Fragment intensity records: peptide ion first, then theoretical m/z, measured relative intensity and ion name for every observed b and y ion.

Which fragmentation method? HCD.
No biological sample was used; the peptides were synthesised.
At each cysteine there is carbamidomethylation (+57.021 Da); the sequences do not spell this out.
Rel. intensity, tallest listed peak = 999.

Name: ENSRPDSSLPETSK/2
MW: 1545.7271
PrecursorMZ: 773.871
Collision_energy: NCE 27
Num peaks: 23
147.1128 140 y1
234.1448 295 y2
335.1925 413 y3
464.2351 22 y4
487.2259 143 b4
493.7305 15 b9^2
542.2569 21 b10^2
561.2878 899 y5
606.7782 21 b11^2
652.3281 55 y12^2
657.3021 49 b12^2
674.3719 47 y6
699.3057 364 b6
709.3495 214 y13^2
761.4039 21 y7
786.3376 22 b7
848.4360 326 y8
873.3697 85 b8
986.4537 999 b9
1060.5157 147 y10
1212.5491 284 b11
1313.5968 157 b12
1400.6288 85 b13

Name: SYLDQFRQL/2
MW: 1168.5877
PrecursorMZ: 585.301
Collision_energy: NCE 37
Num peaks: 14
132.1019 26 y1
251.1026 545 b2
260.1605 46 y2
364.1867 32 b3
416.2616 179 y3
479.2137 21 b4
563.3300 310 y4
691.3886 732 y5
754.3406 10 b6
806.4155 999 y6
910.4418 20 b7
919.4996 700 y7
1038.5004 3 b8
1082.5629 14 y8

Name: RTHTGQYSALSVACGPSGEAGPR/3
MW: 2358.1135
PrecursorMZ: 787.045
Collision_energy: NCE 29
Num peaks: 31
329.1932 54 y3
385.6932 173 y8^2
400.2303 82 y4
414.2039 58 y9^2
422.7067 63 b7^2
466.2227 280 b8^2
494.2193 129 y10^2
501.7412 561 b9^2
529.7378 60 y11^2
558.2833 391 b10^2
579.2720 58 y12^2
586.2944 127 y6
601.7993 550 b11^2
651.3335 122 b12^2
673.3264 67 y7
681.3427 117 b6
686.8521 211 b13^2
758.3646 74 y16^2
766.8674 68 b14^2
770.3792 561 y8
795.3781 50 b15^2
827.4006 999 y9
844.4060 51 b7
987.4313 763 y10
1002.4752 149 b9
1058.4684 829 y11
1115.5592 107 b10
1157.5367 161 y12
1202.5913 116 b11
1244.5688 211 y13
1301.6597 98 b12